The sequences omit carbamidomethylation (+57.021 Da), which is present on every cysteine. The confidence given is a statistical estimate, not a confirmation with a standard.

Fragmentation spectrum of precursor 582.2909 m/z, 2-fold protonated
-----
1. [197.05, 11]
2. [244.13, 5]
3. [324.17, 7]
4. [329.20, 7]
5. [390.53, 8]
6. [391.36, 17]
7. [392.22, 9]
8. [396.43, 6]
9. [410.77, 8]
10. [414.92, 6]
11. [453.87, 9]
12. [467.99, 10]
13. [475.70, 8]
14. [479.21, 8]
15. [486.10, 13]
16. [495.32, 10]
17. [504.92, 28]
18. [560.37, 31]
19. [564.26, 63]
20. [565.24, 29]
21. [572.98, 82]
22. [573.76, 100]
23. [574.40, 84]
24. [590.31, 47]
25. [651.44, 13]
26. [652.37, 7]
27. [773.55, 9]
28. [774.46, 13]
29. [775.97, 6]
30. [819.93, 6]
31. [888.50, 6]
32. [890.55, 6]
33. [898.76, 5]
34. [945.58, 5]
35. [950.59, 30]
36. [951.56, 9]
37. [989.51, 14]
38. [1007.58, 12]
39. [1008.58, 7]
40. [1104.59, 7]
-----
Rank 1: RSSQDSLNTR (prob. 0.99)
Modified residues: none
Elemental formula: C44H78N18O19
Precursor error: -1.6 ppm
Explained intensity: 39%
Source protein: E3 ubiquitin-protein ligase MARCHF7 (MARCHF7, Q9H992)
Taxon: Homo sapiens
Precursor neutral mass: 1162.567 Da
Residues whose order the peaks leave open: S3-D5, S6-L7
Fragment matches: 244.13: b2+, 495.32: b9++ or y9-H2O++, 573.76: parent-H2O++, 574.40: b5+, 590.31: y5+, 774.46: b7+, 888.50: b8+, 989.51: b9+, 1007.58: y9+, 1008.58: y9+ isotope

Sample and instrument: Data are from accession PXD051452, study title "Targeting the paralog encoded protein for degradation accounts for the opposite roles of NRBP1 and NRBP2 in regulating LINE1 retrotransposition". Sample organism: Homo sapiens. Sample details: strain: MCF-7; material: cells; extract: immunoprecipitate, in-gel trypsin digest. Peptides were produced with trypsin as the protease. The fragment scans are low resolution (about ±0.5 m/z).